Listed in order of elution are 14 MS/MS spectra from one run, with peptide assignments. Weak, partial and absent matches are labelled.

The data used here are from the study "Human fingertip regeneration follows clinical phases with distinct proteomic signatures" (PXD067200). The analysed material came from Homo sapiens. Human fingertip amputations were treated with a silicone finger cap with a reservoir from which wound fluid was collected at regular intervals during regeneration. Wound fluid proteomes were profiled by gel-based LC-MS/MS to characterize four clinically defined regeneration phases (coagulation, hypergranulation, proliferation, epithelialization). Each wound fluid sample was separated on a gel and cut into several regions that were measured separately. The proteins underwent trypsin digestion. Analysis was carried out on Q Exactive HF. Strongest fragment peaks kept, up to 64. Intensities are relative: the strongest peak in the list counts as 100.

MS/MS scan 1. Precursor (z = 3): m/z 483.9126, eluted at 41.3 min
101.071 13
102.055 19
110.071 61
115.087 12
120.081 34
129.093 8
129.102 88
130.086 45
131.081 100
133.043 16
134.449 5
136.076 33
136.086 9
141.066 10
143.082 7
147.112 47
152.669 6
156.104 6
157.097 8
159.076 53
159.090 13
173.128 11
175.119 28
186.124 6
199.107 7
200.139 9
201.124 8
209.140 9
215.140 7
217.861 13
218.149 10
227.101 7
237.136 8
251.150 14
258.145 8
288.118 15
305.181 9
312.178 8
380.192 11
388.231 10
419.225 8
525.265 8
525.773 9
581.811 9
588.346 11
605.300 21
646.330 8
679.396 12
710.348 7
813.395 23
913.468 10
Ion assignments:
y1 147.11
y2 218.15
y3 305.18
y4 419.23
y5 605.30
y7 813.40
y9(2+) 525.27
y10(2+) 581.81
y11(2+) 646.33
b2 159.08
b3 288.12
y1-H2O 129.10
y1-NH3 130.09
y2-H2O 200.14
y2-NH3 201.12
b2-H2O 141.07
a2 131.08
int HV-CO 209.14
int HV 237.14
int LH 251.15
int ELH 380.19
imm(E) 102.06
imm(H) 110.07
imm(W) 159.09
Proposed sequence: SAELHVAHWNSAK - very high

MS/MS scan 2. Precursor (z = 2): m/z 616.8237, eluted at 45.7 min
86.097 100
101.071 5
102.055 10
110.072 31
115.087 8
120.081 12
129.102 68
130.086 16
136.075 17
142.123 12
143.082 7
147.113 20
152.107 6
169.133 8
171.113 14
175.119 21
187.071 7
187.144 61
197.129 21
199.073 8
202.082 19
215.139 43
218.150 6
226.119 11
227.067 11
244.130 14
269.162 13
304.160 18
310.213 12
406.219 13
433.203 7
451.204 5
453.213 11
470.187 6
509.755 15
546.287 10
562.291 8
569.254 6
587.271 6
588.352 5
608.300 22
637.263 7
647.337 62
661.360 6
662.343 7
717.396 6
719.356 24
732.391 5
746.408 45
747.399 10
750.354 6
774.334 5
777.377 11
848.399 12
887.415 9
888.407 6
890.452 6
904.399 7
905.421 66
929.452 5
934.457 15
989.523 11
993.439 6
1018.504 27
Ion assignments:
y2 269.16
y3 406.22
y5 662.34
y6 719.36
y7 848.40
y8 905.42
y8(2+) 453.21
y9 1018.50
y9(2+) 509.76
b2 215.14
y8-H2O 887.42
b2-H2O 197.13
b3-H2O 310.21
a2 187.14
precursor-NH3(2+) 608.30
int IG 171.11
int GE 187.07
int GQQH 451.20
imm(L/I) 86.10
imm(Q) 101.07
imm(E) 102.06
imm(H) 110.07
Proposed sequence: LTIGEGQQHHL - very high

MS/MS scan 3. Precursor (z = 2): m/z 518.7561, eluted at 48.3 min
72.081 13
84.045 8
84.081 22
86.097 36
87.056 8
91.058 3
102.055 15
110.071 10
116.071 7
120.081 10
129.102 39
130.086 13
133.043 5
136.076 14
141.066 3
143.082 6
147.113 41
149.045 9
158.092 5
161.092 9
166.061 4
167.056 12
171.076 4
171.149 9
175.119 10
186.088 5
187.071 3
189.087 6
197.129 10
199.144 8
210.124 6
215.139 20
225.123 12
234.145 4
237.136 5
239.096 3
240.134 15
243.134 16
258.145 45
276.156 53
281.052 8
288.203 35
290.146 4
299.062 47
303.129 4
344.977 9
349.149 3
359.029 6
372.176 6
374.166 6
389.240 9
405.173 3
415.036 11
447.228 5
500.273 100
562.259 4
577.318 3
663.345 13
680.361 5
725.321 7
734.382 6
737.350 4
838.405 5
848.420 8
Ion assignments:
y1 175.12
y2 288.20
y5 663.35
y6 734.38
y7 848.42
b2 189.09
b3 303.13
b4 374.17
y1-NH3 158.09
b2-H2O 171.08
a2 161.09
int NAY 349.15
imm(L/I) 86.10
imm(N) 87.06
imm(Y) 136.08
Proposed sequence: STNAYPDLR - high

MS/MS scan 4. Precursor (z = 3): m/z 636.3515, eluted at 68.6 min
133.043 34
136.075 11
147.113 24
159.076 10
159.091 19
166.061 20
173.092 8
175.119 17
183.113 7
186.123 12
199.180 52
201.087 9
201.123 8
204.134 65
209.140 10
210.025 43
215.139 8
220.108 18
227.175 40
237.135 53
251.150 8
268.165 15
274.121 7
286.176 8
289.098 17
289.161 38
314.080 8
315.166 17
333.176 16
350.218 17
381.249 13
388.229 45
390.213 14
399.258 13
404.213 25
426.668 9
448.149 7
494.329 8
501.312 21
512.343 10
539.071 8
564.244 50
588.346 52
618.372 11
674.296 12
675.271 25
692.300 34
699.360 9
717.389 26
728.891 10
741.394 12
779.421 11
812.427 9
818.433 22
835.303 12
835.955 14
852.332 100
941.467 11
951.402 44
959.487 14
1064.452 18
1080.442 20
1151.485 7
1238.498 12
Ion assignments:
y1 147.11
y2 204.13
y3 390.21
y13(2+) 728.89
y14(2+) 779.42
y15(2+) 835.96
b2 237.14
b3 350.22
y2-H2O 186.12
a2 209.14
imm(W) 159.09
Proposed sequence: VHLTPEE[Methyl]KTAVNALWGK - very low or VHLTPE[Methyl]EKTAVNALWGK - very low

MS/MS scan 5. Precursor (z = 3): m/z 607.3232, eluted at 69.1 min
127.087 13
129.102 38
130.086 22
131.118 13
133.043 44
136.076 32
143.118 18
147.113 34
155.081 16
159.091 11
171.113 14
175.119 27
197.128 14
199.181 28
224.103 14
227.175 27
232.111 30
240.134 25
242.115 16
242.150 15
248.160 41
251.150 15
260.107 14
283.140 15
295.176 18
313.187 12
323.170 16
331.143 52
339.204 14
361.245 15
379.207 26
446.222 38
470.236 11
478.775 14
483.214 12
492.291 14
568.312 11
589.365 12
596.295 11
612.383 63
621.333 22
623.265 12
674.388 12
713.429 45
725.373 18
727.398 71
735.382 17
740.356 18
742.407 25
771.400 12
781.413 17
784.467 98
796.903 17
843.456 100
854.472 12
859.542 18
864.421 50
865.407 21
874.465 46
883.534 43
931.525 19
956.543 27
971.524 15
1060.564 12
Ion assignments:
y1 147.11
y2 248.16
y3 361.25
y6 742.41
y7 843.46
y8 956.54
y8(2+) 478.78
b2 242.15
b3 379.21
b4 492.29
b5 621.33
b6 735.38
b7 864.42
y1-H2O 129.10
y1-NH3 130.09
y6-NH3 725.37
Proposed sequence: LQHLENELTH[Oxidation]DIITK - moderate

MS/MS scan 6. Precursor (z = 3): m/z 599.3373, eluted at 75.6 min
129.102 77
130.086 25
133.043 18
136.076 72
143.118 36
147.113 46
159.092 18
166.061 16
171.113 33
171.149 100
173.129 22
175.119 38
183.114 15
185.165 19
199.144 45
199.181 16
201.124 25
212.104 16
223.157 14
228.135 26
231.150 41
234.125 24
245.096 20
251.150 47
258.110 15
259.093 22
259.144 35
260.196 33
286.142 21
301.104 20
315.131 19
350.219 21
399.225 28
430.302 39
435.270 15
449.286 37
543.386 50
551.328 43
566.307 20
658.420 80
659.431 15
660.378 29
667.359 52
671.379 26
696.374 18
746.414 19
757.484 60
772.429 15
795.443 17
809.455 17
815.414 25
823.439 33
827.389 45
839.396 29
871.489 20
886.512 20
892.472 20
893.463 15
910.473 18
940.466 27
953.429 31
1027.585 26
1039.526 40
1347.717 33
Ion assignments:
y1 147.11
y2 260.20
y4 430.30
y5 543.39
y6 658.42
y7 757.48
y8 886.51
y12 1347.72
b2 199.14
b4 449.29
b6 660.38
b7 823.44
b8 910.47
b9 1039.53
y1-H2O 129.10
y1-NH3 130.09
b8-H2O 892.47
b8-NH3 893.46
a2 171.15
int IG-CO 143.12
int IG 171.11
int PN 212.10
int LH-CO 223.16
int LH 251.15
int DIG 286.14
int VLH 350.22
int DIGL 399.23
imm(Y) 136.08
Proposed sequence: VVLHPNYSQ[Deamidated]VDIGLIK - very high

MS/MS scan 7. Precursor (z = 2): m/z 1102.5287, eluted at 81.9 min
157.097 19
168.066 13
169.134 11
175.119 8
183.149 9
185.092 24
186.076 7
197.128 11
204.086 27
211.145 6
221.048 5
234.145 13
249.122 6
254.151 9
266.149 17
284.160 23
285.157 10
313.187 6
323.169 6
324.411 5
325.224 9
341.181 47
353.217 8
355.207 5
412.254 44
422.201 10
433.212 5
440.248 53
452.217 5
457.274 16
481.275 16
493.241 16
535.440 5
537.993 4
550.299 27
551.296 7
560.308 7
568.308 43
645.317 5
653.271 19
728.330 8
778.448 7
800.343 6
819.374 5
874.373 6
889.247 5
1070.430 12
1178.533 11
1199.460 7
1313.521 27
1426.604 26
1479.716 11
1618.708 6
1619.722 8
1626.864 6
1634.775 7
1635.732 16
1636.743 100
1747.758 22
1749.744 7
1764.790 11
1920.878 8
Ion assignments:
y2 234.15
y9 1070.43
y11 1313.52
y12 1426.60
y14 1636.74
y15 1764.79
y17 1920.88
b2 185.09
b3 284.16
b4 341.18
b5 440.25
b6 568.31
b8 778.45
y14-NH3 1619.72
y15-NH3 1747.76
b3-H2O 266.15
b4-H2O 323.17
b6-H2O 550.30
a2 157.10
a4 313.19
a5 412.25
int PV-CO 169.13
int PI-CO 183.15
int PV 197.13
int PI 211.15
int TF 249.12
int PVG 254.15
int GVQ 285.16
int PVGV 353.22
int PVGVQ 481.28
Proposed sequence: SPVGVQPILNEH[Oxidation]TFC[Carbamidomethyl]AGM[Oxidation]SK - moderate

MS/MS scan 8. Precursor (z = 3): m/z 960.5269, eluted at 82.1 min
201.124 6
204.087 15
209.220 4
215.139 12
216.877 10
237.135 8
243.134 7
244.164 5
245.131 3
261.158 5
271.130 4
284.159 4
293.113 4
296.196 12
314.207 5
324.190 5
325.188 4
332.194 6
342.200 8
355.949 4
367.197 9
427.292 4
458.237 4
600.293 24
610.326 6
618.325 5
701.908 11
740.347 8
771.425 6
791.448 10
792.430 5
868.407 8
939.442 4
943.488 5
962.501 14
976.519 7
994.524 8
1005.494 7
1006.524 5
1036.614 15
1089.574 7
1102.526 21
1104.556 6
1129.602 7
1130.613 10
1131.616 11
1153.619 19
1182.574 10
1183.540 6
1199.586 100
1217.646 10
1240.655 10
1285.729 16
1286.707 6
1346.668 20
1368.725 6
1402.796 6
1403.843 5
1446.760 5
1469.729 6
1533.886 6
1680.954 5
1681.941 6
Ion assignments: no ion series assigned
Proposed sequence: unassigned

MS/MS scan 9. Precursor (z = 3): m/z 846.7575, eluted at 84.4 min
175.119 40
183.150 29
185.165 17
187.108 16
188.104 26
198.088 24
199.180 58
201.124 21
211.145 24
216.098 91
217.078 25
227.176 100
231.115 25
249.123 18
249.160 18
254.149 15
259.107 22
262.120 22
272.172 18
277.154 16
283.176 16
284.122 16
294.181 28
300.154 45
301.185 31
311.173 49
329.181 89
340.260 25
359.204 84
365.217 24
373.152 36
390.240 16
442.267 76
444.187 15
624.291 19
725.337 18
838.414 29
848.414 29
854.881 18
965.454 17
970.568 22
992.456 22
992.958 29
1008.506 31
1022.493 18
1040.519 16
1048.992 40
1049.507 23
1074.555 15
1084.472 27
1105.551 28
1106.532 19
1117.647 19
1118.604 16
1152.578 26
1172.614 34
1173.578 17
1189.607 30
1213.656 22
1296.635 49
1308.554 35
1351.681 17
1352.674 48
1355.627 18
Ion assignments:
y2 294.18
y3 365.22
y9 1084.47
y11 1308.55
y16(2+) 992.46
y17(2+) 1048.99
y18(2+) 1105.55
b2 216.10
b3 329.18
b4 442.27
y2-NH3 277.15
b2-H2O 198.09
b3-H2O 311.17
a2 188.10
a3 301.19
int LII 340.26
int IIY 390.24
y16(2+) iso1 992.96
Proposed sequence: NTLIIYLDK[Carbamidomethyl]VSHSEDDC[Carbamidomethyl]LAFK - very low or NTLIIYLD[Carbamidomethyl]KVSHSEDDC[Carbamidomethyl]LAFK - very low

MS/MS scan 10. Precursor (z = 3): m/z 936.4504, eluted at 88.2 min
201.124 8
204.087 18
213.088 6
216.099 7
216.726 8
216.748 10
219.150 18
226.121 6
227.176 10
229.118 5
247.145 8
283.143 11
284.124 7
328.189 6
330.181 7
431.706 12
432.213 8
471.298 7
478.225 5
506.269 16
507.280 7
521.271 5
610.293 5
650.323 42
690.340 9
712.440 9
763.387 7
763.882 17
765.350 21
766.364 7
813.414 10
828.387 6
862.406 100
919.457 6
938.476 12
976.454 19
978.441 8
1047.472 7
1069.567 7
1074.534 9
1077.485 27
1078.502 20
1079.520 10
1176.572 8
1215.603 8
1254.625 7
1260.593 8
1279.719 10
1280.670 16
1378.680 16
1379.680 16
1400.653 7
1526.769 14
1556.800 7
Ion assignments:
y4 506.27
y6 650.32
y7 765.35
y8 862.41
y8(2+) 431.71
y9 976.45
y10 1077.49
y11 1176.57
b6 766.36
b7(2+) 432.21
b18(2+) 1079.52
y19-NH3(2+) 1078.50
int VT 201.12
int PD 213.09
int TN 216.10
int VF-CO 219.15
int DL 229.12
int VF 247.15
Proposed sequence: [Acetyl]-YFKPGMPFDLM[Oxidation]VFVTNPDGSPAYR - very low

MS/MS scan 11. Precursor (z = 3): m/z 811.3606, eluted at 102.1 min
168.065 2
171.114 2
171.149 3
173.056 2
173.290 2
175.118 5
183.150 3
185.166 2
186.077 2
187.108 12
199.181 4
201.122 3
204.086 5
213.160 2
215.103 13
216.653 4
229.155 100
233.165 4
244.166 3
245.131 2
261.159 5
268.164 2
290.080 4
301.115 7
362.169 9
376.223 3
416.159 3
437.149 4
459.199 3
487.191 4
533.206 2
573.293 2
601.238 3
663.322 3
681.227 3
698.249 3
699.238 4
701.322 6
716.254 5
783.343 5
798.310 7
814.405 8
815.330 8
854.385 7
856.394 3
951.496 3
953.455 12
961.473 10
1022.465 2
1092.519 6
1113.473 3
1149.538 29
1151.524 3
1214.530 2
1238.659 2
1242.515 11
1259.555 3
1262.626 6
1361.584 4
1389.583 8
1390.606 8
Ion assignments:
y2 229.16
y3 376.22
b2 173.06
b3 301.12
b4 487.19
b5 601.24
b6 716.25
b7 815.33
b6-H2O 698.25
b6-NH3 699.24
b7-NH3 798.31
a4 459.20
int WND 416.16
int C[Carbamidomethyl]EF 437.15
int PC[Carbamidomethyl]STS 533.21
Proposed sequence: N[Deamidated]GQWNDVPC[Carbamidomethyl]STSHLAVC[Carbamidomethyl]EFPI - high

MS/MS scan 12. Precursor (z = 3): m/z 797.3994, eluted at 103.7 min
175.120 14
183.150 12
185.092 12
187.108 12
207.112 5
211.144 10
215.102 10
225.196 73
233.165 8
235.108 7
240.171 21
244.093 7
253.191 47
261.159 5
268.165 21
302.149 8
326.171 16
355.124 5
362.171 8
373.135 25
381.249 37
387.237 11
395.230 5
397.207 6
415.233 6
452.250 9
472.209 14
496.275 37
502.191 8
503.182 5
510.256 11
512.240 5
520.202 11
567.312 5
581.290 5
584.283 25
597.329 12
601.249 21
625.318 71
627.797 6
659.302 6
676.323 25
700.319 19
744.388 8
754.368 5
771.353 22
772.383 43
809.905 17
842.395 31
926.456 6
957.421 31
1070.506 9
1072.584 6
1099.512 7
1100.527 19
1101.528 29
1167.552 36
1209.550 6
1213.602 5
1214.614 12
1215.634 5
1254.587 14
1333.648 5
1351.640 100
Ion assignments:
y1 175.12
y3 472.21
y4 601.25
y5 700.32
y6 771.35
y7 842.40
y8 957.42
y9 1070.51
y10 1167.55
y10(2+) 584.28
y11 1254.59
y11(2+) 627.80
y12 1351.64
y12(2+) 676.32
y15(2+) 809.91
b2 253.19
b3 381.25
b4 496.28
b5 625.32
b6 772.38
b8 926.46
b6-H2O 754.37
a2 225.20
a6 744.39
int IP-CO 183.15
int PS 185.09
int IP 211.14
int QD 244.09
int PGI 268.17
int FPG 302.15
int PLD 326.17
int QDE-H2O 355.12
int QDE 373.14
int IPSP 395.23
int PLDA 397.21
int FPGI 415.23
int PGIPS 452.25
int PSPLD 510.26
int QDEF 520.20
int PLDAAV 567.31
int PSPLDA 581.29
Proposed sequence: [Delta:H(2)C(2)]-LLQDEFPGIPSPLDAAVEC[Carbamidomethyl]HR - high

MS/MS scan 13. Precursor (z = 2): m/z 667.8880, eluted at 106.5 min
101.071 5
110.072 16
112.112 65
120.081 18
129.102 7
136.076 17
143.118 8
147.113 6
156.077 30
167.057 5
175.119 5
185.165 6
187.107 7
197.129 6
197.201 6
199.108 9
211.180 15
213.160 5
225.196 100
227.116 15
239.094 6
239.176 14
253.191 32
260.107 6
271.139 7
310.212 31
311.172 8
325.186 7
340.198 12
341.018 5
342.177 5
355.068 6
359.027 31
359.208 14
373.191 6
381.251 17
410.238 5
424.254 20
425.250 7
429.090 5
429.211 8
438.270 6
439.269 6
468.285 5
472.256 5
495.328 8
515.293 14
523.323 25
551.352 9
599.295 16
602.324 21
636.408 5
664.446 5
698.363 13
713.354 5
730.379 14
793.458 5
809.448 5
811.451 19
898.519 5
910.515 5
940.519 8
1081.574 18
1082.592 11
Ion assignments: no ion series assigned
Proposed sequence: unknown

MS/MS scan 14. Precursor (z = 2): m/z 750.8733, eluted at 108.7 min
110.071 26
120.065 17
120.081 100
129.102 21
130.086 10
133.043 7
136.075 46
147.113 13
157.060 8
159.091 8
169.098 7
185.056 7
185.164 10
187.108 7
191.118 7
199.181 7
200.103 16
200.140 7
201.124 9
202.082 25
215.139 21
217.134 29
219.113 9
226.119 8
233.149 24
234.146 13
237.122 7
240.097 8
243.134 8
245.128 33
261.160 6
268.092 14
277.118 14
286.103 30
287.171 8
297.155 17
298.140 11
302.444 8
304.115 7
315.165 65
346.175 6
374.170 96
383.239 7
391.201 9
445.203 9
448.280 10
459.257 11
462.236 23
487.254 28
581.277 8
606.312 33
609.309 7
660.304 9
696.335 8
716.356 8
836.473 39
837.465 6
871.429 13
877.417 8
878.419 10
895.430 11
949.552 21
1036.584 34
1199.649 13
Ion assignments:
y1 120.07
y2 233.15
y5 606.31
b2 202.08
b3 315.17
b4 462.24
b5 609.31
b6 696.34
b8 895.43
y2-H2O 215.14
y6-H2O 716.36
b2-NH3 185.06
b3-H2O 297.16
b3-NH3 298.14
b4-NH3 445.20
b8-H2O 877.42
a3 287.17
int PFE 374.17
int PFEI 487.25
imm(F) 120.08
Proposed sequence: NSLFFSAQPFEIT - very high